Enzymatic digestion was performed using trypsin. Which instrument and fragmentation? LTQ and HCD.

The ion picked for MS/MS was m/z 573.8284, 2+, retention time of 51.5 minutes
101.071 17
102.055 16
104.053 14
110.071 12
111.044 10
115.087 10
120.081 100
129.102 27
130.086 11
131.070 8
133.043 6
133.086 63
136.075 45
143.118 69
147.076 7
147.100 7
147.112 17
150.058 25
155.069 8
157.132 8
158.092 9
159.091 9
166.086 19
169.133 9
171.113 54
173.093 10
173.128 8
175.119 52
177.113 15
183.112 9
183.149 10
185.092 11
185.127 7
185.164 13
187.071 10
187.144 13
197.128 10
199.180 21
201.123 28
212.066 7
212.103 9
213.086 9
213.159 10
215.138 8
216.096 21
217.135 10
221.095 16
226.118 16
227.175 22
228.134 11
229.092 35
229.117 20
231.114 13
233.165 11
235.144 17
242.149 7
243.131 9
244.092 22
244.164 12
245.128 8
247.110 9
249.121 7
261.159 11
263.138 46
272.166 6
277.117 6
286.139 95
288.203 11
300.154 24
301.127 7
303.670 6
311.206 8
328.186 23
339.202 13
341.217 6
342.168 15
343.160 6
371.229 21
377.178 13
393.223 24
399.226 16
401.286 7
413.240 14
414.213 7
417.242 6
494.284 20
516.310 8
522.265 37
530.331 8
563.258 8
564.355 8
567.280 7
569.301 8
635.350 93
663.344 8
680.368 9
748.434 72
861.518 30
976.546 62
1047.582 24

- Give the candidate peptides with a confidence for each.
  VADLLLEFAR
Conf.: 0.99

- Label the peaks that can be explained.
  [(102.055, "imm(E)"), (120.081, "imm(F)"), (143.118, "a2"), (158.092, "y1-NH3"), (171.113, "b2"), (175.119, "y1"), (286.139, "b3"), (300.154, "int. ADL"), (371.229, "a4"), (393.223, "y3"), (399.226, "b4"), (413.240, "int. ADLL"), (522.265, "y4"), (635.350, "y5"), (748.434, "y6"), (861.518, "y7"), (976.546, "y8"), (1047.582, "y9")]

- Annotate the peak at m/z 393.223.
  The peak at m/z 393.223 is y3: the last 3 residues (FAR), charge 1+.

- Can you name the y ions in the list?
  y1, y3, y4, y5, y6, y7, y8 and y9.

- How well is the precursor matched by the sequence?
  The calculated value is m/z 573.8295, and the resulting error is -1.9 ppm.